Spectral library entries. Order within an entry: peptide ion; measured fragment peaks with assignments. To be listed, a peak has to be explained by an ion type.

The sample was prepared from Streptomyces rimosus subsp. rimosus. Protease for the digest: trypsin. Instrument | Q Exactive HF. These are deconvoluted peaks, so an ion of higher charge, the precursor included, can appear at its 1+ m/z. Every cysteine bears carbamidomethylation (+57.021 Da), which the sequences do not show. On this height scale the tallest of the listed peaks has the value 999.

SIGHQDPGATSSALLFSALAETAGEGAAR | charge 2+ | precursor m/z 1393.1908
BEGIN PEAKS
> moz = 367.210 | rel = 65 | id = a4+
> moz = 374.215 | rel = 71 | id = y4+
> moz = 381.152 | rel = 40 | id = int HQD
> moz = 395.205 | rel = 111 | id = b4+
> moz = 438.174 | rel = 96 | id = int GHQD
> moz = 523.264 | rel = 136 | id = b5+
> moz = 560.282 | rel = 46 | id = y6+
> moz = 621.268 | rel = 33 | id = b6-NH3+
> moz = 638.291 | rel = 439 | id = b6+
> moz = 732.365 | rel = 85 | id = y8+
> moz = 861.406 | rel = 56 | id = y9+
> moz = 863.402 | rel = 61 | id = b9+
> moz = 932.447 | rel = 92 | id = y10+
> moz = 1045.531 | rel = 62 | id = y11+
> moz = 1116.565 | rel = 55 | id = y12+
> moz = 1203.598 | rel = 135 | id = y13+
> moz = 1322.640 | rel = 62 | id = b14+
> moz = 1350.670 | rel = 173 | id = y14+
> moz = 1435.723 | rel = 61 | id = b15+
> moz = 1463.749 | rel = 127 | id = y15+
> moz = 1576.832 | rel = 63 | id = y16+
> moz = 1582.792 | rel = 46 | id = b16+
> moz = 1734.905 | rel = 58 | id = y18+
> moz = 1821.941 | rel = 121 | id = y19+
> moz = 1922.986 | rel = 138 | id = y20+
> moz = 2391.173 | rel = 42 | id = y25+
> moz = 2528.242 | rel = 57 | id = y26+
> moz = 2585.267 | rel = 95 | id = y27+
> moz = 2785.390 | rel = 999 | id = prec+
END PEAKS
Confidence in the match: confident

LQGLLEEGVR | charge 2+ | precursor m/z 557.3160
BEGIN PEAKS
> moz = 84.045 | rel = 47 | id = Imm-E-H2O
> moz = 86.097 | rel = 999 | id = Imm-L/I
> moz = 143.118 | rel = 68 | id = int GL-CO
> moz = 171.113 | rel = 96 | id = int GL
> moz = 175.119 | rel = 129 | id = y1+
> moz = 225.124 | rel = 70 | id = b2-NH3+
> moz = 242.150 | rel = 178 | id = b2+
> moz = 299.171 | rel = 96 | id = b3+
> moz = 331.209 | rel = 75 | id = y3+
> moz = 460.252 | rel = 85 | id = y4+
> moz = 589.295 | rel = 106 | id = y5+
> moz = 702.379 | rel = 167 | id = y6+
> moz = 815.461 | rel = 53 | id = y7+
> moz = 872.485 | rel = 550 | id = y8+
> moz = 982.535 | rel = 88 | id = y9-H2O+
> moz = 983.515 | rel = 76 | id = y9-NH3+
END PEAKS
Confidence in the match: confident

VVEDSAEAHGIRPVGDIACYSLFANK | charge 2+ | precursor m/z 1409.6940
BEGIN PEAKS
> moz = 261.158 | rel = 19 | id = y2+
> moz = 332.194 | rel = 23 | id = y3+
> moz = 479.263 | rel = 34 | id = y4+
> moz = 592.347 | rel = 15 | id = y5+
> moz = 679.381 | rel = 22 | id = y6+
> moz = 938.425 | rel = 30 | id = b9+
> moz = 1002.477 | rel = 12 | id = y8+
> moz = 1108.542 | rel = 27 | id = b11+
> moz = 1114.029 | rel = 26 | id = b21++
> moz = 1186.591 | rel = 25 | id = y10+
> moz = 1264.627 | rel = 20 | id = b12+
> moz = 1460.738 | rel = 14 | id = b14+
> moz = 1632.795 | rel = 79 | id = b16+
> moz = 1710.847 | rel = 14 | id = y15+
> moz = 1816.921 | rel = 19 | id = b18+
> moz = 1880.988 | rel = 18 | id = y17+
> moz = 1976.961 | rel = 16 | id = b19+
> moz = 2089.066 | rel = 21 | id = y19+
> moz = 2209.041 | rel = 60 | id = b21-H2O+
> moz = 2227.069 | rel = 39 | id = b21+
> moz = 2340.135 | rel = 68 | id = b22+
> moz = 2376.176 | rel = 78 | id = y22+
> moz = 2459.195 | rel = 25 | id = a23+
> moz = 2487.205 | rel = 67 | id = b23+
> moz = 2491.208 | rel = 15 | id = y23+
> moz = 2558.245 | rel = 44 | id = b24+
> moz = 2672.287 | rel = 49 | id = b25+
> moz = 2818.398 | rel = 999 | id = prec+
END PEAKS
Confidence in the match: confident

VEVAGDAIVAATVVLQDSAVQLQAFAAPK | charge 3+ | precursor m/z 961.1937
BEGIN PEAKS
> moz = 201.124 | rel = 391 | id = a2+
> moz = 229.119 | rel = 882 | id = b2+
> moz = 242.151 | rel = 208 | id = int LQ
> moz = 244.094 | rel = 181 | id = int QD
> moz = 244.166 | rel = 969 | id = y2+
> moz = 315.204 | rel = 577 | id = y3+
> moz = 328.188 | rel = 425 | id = b3+
> moz = 357.177 | rel = 250 | id = int LQD
> moz = 386.242 | rel = 288 | id = y4+
> moz = 399.223 | rel = 218 | id = b4+
> moz = 533.311 | rel = 327 | id = y5+
> moz = 571.278 | rel = 226 | id = b6+
> moz = 604.348 | rel = 345 | id = y6+
> moz = 642.312 | rel = 455 | id = b7+
> moz = 732.407 | rel = 392 | id = y7+
> moz = 755.394 | rel = 678 | id = b8+
> moz = 845.490 | rel = 499 | id = y8+
> moz = 854.461 | rel = 482 | id = b9+
> moz = 925.502 | rel = 480 | id = b10+
> moz = 956.525 | rel = 214 | id = y9-NH3+
> moz = 973.548 | rel = 999 | id = y9+
> moz = 996.537 | rel = 232 | id = b11+
> moz = 1072.619 | rel = 734 | id = y10+
> moz = 1079.579 | rel = 774 | id = b12-H2O+
> moz = 1097.591 | rel = 254 | id = b12+
> moz = 1143.662 | rel = 296 | id = y11+
> moz = 1178.646 | rel = 628 | id = b13-H2O+
> moz = 1230.687 | rel = 466 | id = y12+
> moz = 1345.716 | rel = 712 | id = y13+
> moz = 1456.756 | rel = 211 | id = y14-NH3+
> moz = 1473.772 | rel = 470 | id = y14+
> moz = 1586.856 | rel = 433 | id = y15+
END PEAKS
Confidence in the match: confident

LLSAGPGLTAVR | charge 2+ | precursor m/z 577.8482
BEGIN PEAKS
> moz = 86.097 | rel = 839 | id = Imm-L/I
> moz = 127.087 | rel = 24 | id = int GP-CO
> moz = 131.082 | rel = 43 | id = int SA-CO
> moz = 155.081 | rel = 29 | id = int GP
> moz = 159.077 | rel = 41 | id = int SA
> moz = 175.119 | rel = 94 | id = y1+
> moz = 198.086 | rel = 14 | id = int SAG-H2O
> moz = 199.181 | rel = 612 | id = a2+
> moz = 201.123 | rel = 42 | id = int LS
> moz = 216.098 | rel = 45 | id = int SAG
> moz = 227.176 | rel = 273 | id = b2+
> moz = 268.166 | rel = 13 | id = int PGL
> moz = 296.195 | rel = 127 | id = b3-H2O+
> moz = 314.208 | rel = 81 | id = b3+
> moz = 325.185 | rel = 15 | id = int GPGL
> moz = 329.183 | rel = 50 | id = int LSAG
> moz = 345.223 | rel = 25 | id = y3+
> moz = 367.235 | rel = 16 | id = b4-H2O+
> moz = 446.273 | rel = 144 | id = y4+
> moz = 559.355 | rel = 48 | id = y5+
> moz = 616.379 | rel = 88 | id = y6+
> moz = 696.403 | rel = 15 | id = y7-NH3+
> moz = 713.431 | rel = 661 | id = y7+
> moz = 752.438 | rel = 51 | id = y8-H2O+
> moz = 753.422 | rel = 16 | id = y8-NH3+
> moz = 770.453 | rel = 561 | id = y8+
> moz = 841.490 | rel = 248 | id = y9+
> moz = 928.522 | rel = 999 | id = y10+
> moz = 1041.607 | rel = 59 | id = y11+
END PEAKS
Confidence in the match: confident